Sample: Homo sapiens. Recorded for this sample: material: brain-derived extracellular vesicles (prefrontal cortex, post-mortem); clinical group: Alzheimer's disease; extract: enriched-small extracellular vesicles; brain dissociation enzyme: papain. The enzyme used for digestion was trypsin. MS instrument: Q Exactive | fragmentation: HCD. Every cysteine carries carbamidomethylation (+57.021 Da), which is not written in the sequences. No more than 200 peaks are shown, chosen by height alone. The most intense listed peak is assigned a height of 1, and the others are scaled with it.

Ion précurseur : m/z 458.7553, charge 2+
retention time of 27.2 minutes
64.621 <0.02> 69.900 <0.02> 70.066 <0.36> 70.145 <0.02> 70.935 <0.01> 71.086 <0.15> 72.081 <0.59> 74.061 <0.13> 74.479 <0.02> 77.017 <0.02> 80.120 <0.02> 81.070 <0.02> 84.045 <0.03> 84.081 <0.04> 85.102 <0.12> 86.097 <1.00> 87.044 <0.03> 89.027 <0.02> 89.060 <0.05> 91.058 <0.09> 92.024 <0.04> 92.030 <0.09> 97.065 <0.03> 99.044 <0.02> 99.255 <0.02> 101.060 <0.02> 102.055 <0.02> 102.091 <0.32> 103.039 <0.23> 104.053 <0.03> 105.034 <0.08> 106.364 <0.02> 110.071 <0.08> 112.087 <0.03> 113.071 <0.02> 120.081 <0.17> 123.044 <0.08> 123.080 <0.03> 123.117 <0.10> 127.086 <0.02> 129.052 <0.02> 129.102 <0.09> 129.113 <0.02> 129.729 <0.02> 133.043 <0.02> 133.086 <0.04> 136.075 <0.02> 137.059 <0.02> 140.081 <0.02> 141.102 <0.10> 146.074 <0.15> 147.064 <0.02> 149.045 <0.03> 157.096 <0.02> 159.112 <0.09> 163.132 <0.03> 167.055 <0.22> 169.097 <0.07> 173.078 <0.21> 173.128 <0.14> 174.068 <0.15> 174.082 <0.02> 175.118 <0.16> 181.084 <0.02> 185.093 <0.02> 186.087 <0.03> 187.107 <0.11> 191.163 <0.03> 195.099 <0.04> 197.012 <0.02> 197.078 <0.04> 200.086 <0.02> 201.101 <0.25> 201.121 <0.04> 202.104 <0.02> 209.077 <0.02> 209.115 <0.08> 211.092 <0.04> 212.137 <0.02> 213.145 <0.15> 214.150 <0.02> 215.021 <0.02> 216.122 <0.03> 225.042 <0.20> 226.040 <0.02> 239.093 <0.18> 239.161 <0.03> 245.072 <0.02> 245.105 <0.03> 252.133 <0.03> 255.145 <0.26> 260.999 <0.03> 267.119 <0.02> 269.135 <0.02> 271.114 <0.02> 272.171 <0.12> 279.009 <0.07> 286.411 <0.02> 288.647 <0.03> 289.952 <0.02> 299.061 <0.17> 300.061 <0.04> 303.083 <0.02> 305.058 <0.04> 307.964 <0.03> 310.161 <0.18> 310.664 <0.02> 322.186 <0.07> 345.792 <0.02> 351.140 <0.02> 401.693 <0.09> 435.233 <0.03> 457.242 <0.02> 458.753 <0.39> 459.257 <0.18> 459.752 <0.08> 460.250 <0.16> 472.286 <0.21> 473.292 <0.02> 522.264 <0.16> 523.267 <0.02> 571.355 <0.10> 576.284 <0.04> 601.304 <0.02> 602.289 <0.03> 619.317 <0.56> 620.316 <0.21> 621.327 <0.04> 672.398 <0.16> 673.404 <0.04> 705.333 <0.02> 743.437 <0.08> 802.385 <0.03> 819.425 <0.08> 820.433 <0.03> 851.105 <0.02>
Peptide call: KCGVISPR
Estimated probability: 0.30
Observed mass: 915.496 Da
Ions assigned: 70.066 immonium P, 72.081 immonium V, 84.081 immonium K-17, 86.097 immonium L/I, 112.087 immonium R-17, 129.113 immonium R, 133.043 immonium C(cam), 175.118 y1, 255.145 y2-17, 272.171 y2, 458.753 prec^2+, 459.257 prec^2+ M+1, 472.286 y4, 473.292 y4 M+1, 571.355 y5